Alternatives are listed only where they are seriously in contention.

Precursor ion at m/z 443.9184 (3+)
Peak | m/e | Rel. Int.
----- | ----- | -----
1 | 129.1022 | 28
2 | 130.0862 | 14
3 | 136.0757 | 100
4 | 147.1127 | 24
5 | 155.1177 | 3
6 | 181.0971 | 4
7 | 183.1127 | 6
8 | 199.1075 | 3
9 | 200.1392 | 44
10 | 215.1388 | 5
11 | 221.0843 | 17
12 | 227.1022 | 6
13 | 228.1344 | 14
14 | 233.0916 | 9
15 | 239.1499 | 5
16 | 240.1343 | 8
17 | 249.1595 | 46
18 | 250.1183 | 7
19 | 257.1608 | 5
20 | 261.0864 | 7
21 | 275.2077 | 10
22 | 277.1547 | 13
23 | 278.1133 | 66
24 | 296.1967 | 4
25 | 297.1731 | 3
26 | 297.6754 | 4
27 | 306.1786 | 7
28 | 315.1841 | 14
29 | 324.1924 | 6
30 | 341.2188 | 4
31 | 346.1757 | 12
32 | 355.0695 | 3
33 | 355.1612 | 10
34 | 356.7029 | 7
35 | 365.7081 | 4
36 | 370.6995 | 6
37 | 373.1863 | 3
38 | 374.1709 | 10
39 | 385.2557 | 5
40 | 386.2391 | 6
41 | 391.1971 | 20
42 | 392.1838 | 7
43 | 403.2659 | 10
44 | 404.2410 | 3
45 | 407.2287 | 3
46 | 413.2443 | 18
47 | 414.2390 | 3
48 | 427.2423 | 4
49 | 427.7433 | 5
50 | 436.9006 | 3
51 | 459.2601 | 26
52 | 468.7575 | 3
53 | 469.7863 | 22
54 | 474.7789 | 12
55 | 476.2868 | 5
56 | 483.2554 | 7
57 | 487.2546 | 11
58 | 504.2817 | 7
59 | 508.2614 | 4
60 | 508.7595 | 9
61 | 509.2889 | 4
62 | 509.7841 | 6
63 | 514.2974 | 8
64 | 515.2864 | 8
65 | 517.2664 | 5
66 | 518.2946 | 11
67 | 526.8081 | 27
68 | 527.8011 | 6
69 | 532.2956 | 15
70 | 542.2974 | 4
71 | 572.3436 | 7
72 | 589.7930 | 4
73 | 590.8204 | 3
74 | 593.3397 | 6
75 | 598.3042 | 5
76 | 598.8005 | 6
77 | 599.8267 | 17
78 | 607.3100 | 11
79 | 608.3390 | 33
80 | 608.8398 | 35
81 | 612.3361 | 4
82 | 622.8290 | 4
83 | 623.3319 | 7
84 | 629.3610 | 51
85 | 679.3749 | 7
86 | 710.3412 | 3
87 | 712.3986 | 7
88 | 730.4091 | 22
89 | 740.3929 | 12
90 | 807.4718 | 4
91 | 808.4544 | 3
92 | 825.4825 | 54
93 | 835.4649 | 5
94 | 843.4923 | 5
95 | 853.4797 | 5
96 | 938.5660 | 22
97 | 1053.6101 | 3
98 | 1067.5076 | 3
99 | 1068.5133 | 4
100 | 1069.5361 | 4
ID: IYN(-nh3)ILTPEQKK
Confidence: toss-up, 40%
Competing matches: other [toss-up, 60%]
Precursor neutral mass: 1328.733 Da
Assignments:
- y1-H2O, 129.1022
- y1-NH3, 130.0862
- immonium Y, 136.0757
- y1, 147.1127
- int. TP-H2O, 181.0971
- int. TP, 199.1075
- int. LT, 215.1388
- int. PE, 227.1022
- int. YN(-nh3)-CO, 233.0916
- a2, 249.1595
- int. QK, 257.1608
- int. YN(-nh3), 261.0864
- y2, 275.2077
- b2, 277.1547
- y5-H2O(2+), 306.1786
- y5(2+), 315.1841
- int. N(-nh3)IL, 324.1924
- a3, 346.1757
- int. PEQ, 355.1612
- y6-H2O(2+), 356.7029
- y6(2+), 365.7081
- b3, 374.1709
- y3-H2O, 385.2557
- y3-NH3, 386.2391
- y3, 403.2659
- y7-H2O(2+), 413.2443
- a4, 459.2601
- y8-H2O(2+), 469.7863
- int. PEQK, 483.2554
- b4, 487.2546
- y4-H2O, 514.2974
- y4-NH3, 515.2864
- y9-H2O(2+), 518.2946
- y10-H2O(2+), 599.8267
- y5-NH3, 612.3361
- y5, 629.3610
- y6-H2O, 712.3986
- y6, 730.4091
- y7-H2O, 825.4825
- y7, 843.4923
- y8-H2O, 938.5660

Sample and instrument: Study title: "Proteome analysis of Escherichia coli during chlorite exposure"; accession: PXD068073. Sample species: Escherichia coli. Proteolytic enzyme: trypsin. MS/MS acquired on Orbitrap Astral.